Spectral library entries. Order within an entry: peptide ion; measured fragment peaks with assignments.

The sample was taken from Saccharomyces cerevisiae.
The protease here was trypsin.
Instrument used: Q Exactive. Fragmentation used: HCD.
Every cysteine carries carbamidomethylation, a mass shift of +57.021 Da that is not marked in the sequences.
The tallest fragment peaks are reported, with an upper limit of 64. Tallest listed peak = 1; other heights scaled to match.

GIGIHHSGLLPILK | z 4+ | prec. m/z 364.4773
101.060	0.487
109.065	0.091
110.072	0.093 "H immonium"
120.081	0.315
123.117	0.223
129.103	0.419 "y_1-H2O"
130.087	0.316 "y_1-NH3"
136.076	0.388
143.095	0.167
143.118	0.847 "a_2"
144.081	0.148
147.113	0.583 "y_1"
171.113	0.118 "b_2"
183.150	0.286
184.133	0.091
193.138	0.097
199.181	0.957
201.123	0.100
202.108	0.194
211.144	0.308
213.640	0.128
214.144	0.284
227.176	0.304
230.081	0.146
233.166	0.167
235.671	0.454 "y_4(2+)"
240.136	0.292
242.186	0.137 "y_2-H2O"
243.135	0.124
249.160	0.095
260.197	0.817 "y_2"
261.160	0.274
264.669	0.081
284.184	0.088
311.106	0.261
324.226	0.119
337.690	0.109
347.204	0.116
351.689	0.104 "b_7(2+)"
356.219	0.176
373.282	0.263 "y_3"
380.199	0.229 "b_8(2+)"
382.142	0.156
422.743	0.515
424.226	0.274
436.741	0.374 "b_9(2+)"
451.232	0.191
458.175	0.199
470.335	0.601 "y_4"
484.315	0.190
493.284	0.160 "b_10(2+)"
499.298	0.221
502.324	1.000
529.208	0.080
550.308	0.085
571.261	0.153
585.337	0.094
589.286	0.115
614.320	0.191
615.409	0.825
674.371	0.133 "a_7"
702.371	0.212 "b_7"
759.392	0.257 "b_8"
872.473	0.241 "b_9"
Probability correct: 99%

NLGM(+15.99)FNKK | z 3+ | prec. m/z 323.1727
69.071	0.036
70.030	0.028
84.045	0.017
84.082	0.136 "K-NH3 immonium"
86.097	1.000 "L/I immonium"
87.056	0.143 "a_1"
88.040	0.061
91.055	0.014
95.050	0.015
98.024	0.014
110.024	0.022
113.071	0.024
113.108	0.016
120.081	0.068 "F immonium"
124.040	0.073
124.076	0.022
129.103	0.115 "y_1-H2O"
130.087	0.040 "y_1-NH3"
141.066	0.044
141.102	0.066
143.118	0.070
147.113	0.052 "y_1"
155.118	0.036
166.086	0.066
171.113	0.091
175.119	0.070
178.102	0.016
183.113	0.082
188.038	0.036
200.139	0.135 "a_2"
205.065	0.023
226.119	0.018
228.135	0.030 "b_2"
251.103	0.046
267.154	0.088
268.664	0.027 "y_4(2+)"
275.208	0.039 "y_2"
276.486	0.259
284.814	0.048
288.487	0.312
290.489	0.198
296.487	0.032
297.819	0.081
304.162	0.026
305.819	0.022
310.181	0.051 "y_5-CH4SO(2+)"
311.822	0.215
329.688	0.019
338.693	0.174 "y_6-CH4SO(2+)"
342.182	0.074 "y_5(2+)"
370.692	0.320 "y_6(2+)"
371.691	0.032
389.252	0.025 "y_3"
395.236	0.025 "y_7-CH4SO(2+)"
399.203	0.014
403.183	0.022
417.248	0.016
427.237	0.041 "y_7(2+)"
474.268	0.183
514.264	0.019
531.289	0.663
536.321	0.098 "y_4"
676.376	0.019 "y_6-CH4SO"
740.372	0.021 "y_6"
Probability correct: 99%

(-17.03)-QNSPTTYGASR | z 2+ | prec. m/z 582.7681
84.045	0.068 "a_1"
84.082	0.228
86.097	0.305
87.056	0.087 "N immonium"
95.466	0.067
96.879	0.108
110.072	0.111
120.081	0.671
129.103	0.287
130.087	0.088
136.076	0.240 "Y immonium"
144.049	0.066
147.113	0.173
171.113	0.153
175.119	0.150 "y_1"
178.054	0.241
181.097	0.078
189.086	0.074
191.118	0.073
193.097	0.075
199.108	0.146
209.104	0.190
213.160	0.100
217.098	0.130
226.156	0.077
244.166	0.297
247.522	0.067
253.558	0.068
262.120	0.152
262.152	0.224 "y_2"
264.135	0.064
272.172	0.419
282.146	0.076
285.120	0.100 "a_3"
333.190	0.100 "y_3"
357.250	0.085
374.085	0.082
390.210	1.000 "y_4"
408.705	0.120
426.715	0.354 "y_8(2+)"
465.210	0.063
472.288	0.082
496.247	0.084
511.218	0.106 "b_5"
513.694	0.083
553.276	0.663 "y_5"
556.248	0.072
564.758	0.160
569.249	0.138
573.290	0.084
576.245	0.223
576.630	0.090
594.252	0.144 "b_6-H2O"
605.270	0.136
640.289	0.093
654.316	0.532 "y_6"
658.380	0.085
700.381	0.074
755.368	0.286 "y_7"
765.348	0.125
787.402	0.129
852.419	0.273 "y_8"
901.456	0.130
902.446	0.180
Probability correct: 99%